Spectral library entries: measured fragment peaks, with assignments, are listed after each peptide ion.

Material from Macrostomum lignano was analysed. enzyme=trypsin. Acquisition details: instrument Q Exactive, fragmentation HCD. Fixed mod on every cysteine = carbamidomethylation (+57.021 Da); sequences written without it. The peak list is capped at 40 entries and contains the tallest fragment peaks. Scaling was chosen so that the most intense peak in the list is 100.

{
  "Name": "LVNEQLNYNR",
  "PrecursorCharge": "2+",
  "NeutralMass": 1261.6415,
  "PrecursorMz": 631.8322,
  "peaks": [[101.0715, 7, "Q immonium"], [102.0555, 7, "E immonium"], [103.0218, 22], [110.0718, 14], [112.0510, 7], [122.0815, 17], [129.1025, 16], [134.9935, 20], [136.0759, 10, "Y immonium"], [167.0197, 7], [175.1192, 21, "y1"], [177.0040, 30], [184.0735, 7], [185.1650, 100, "a2"], [187.1442, 9], [195.0146, 10], [209.0302, 7], [209.5467, 6], [213.1600, 31, "b2"], [214.1189, 7, "internal-VN"], [216.0981, 11, "internal-NE-CO"], [225.0252, 12], [226.0823, 10, "internal-NE-H2O"], [244.0930, 17, "internal-NE"], [255.0359, 9], [289.1619, 11, "y2"], [327.2025, 11, "b3"], [372.1514, 13, "internal-NEQ"], [452.2254, 14, "y3"], [515.2833, 7], [549.2408, 6, "y4-NH3"], [566.2684, 35, "y4"], [679.3528, 38, "y5"], [790.3858, 7, "y6-NH3"], [807.4116, 32, "y6"], [936.4541, 20, "y7"], [946.4379, 8], [1033.4701, 11, "y8-NH3"], [1050.4971, 70, "y8"], [1149.5647, 6, "y9"]]
}
P(correct): 99%

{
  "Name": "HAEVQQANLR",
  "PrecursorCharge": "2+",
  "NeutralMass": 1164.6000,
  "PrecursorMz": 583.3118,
  "peaks": [[101.0715, 5, "Q immonium"], [102.0555, 4, "E immonium"], [110.0717, 100, "H immonium"], [122.0815, 7], [129.1025, 26], [130.0865, 10], [136.0760, 4], [136.0872, 4], [138.0664, 3], [147.1128, 13], [164.0821, 4], [175.1192, 21, "y1"], [181.1085, 31, "a2"], [201.0876, 3, "internal-AE"], [209.1035, 57, "b2"], [210.1233, 6], [225.0983, 4], [237.0399, 4], [259.0225, 4], [320.1353, 18, "b3-H2O"], [338.1459, 10, "b3"], [437.2141, 6, "b4"], [473.2834, 5, "y4"], [479.7392, 3], [530.7750, 4], [537.2508, 6], [574.3016, 6, "precursor-H2O 2+"], [594.2721, 5], [601.3428, 6, "y5"], [658.7966, 5], [659.2958, 6], [694.8166, 4], [722.8272, 4], [729.4017, 13, "y6"], [730.8422, 4], [735.8318, 5], [744.8376, 5], [828.4692, 14, "y7"], [957.5118, 35, "y8"], [1028.5490, 29, "y9"]]
}
P(correct): 90%

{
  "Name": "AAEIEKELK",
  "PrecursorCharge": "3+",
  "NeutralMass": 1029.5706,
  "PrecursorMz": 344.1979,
  "peaks": [[102.0555, 38, "E immonium"], [115.0870, 66, "a2"], [120.0811, 20], [129.0661, 13], [129.1024, 100, "y1-H2O"], [130.0865, 37, "y1-NH3"], [131.0817, 7], [136.0758, 11], [143.0816, 26, "b2"], [147.1129, 47, "y1"], [155.0816, 18], [173.0923, 55], [175.1192, 33], [197.1287, 38], [201.0873, 41], [209.0064, 10], [215.1394, 44], [225.1236, 9], [231.1131, 8], [240.1344, 30], [243.1341, 12], [253.0054, 24], [258.1449, 13], [260.1971, 34, "y2"], [271.0161, 29], [288.2030, 10], [369.1771, 10, "internal-EKE-H2O"], [371.2290, 30, "y3-H2O"], [380.2344, 11, "y6 2+"], [387.1875, 11, "internal-EKE"], [389.2394, 14, "y3"], [435.7504, 26, "y7-H2O 2+"], [480.2741, 7, "y8 2+"], [482.2615, 12], [500.2721, 19, "internal-EIEK"], [517.3353, 20, "y4"], [611.3036, 12], [628.3669, 9, "y5-H2O"], [646.3774, 32, "y5"], [759.4620, 25, "y6"]]
}
P(correct): 99%

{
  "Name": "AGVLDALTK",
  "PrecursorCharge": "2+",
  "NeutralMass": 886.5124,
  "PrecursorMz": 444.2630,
  "peaks": [[101.0716, 19, "a2"], [120.0813, 15], [129.0662, 29, "b2"], [129.1026, 84, "y1-H2O"], [130.0866, 15, "y1-NH3"], [147.1129, 32, "y1"], [157.0970, 10, "internal-GV"], [157.1333, 9], [159.0761, 6, "internal-DA-CO"], [159.0914, 12], [173.1284, 11], [175.1189, 9], [183.1127, 20], [185.1651, 46, "internal-VL-CO"], [187.0709, 7, "internal-DA"], [197.1286, 8, "internal-LT-H2O"], [200.1393, 9, "a3"], [213.1601, 7, "internal-VL"], [215.1387, 8, "internal-LT"], [228.1344, 28, "b3"], [229.1190, 29, "internal-LD"], [230.1501, 21, "y2-H2O"], [248.1609, 100, "y2"], [286.1759, 7, "internal-ALT"], [300.1557, 58, "internal-LDA"], [304.2640, 9], [330.1663, 6], [361.2451, 21, "y3"], [383.1906, 9], [385.2436, 9], [401.2025, 14, "internal-DALT"], [413.2386, 8, "internal-LDAL"], [432.2821, 40, "y4"], [547.3098, 61, "y5"], [642.3842, 7, "y6-H2O"], [660.3941, 90, "y6"], [675.3591, 7], [753.1212, 7], [759.4568, 7, "y7"], [816.4804, 13, "y8"]]
}
P(correct): 99%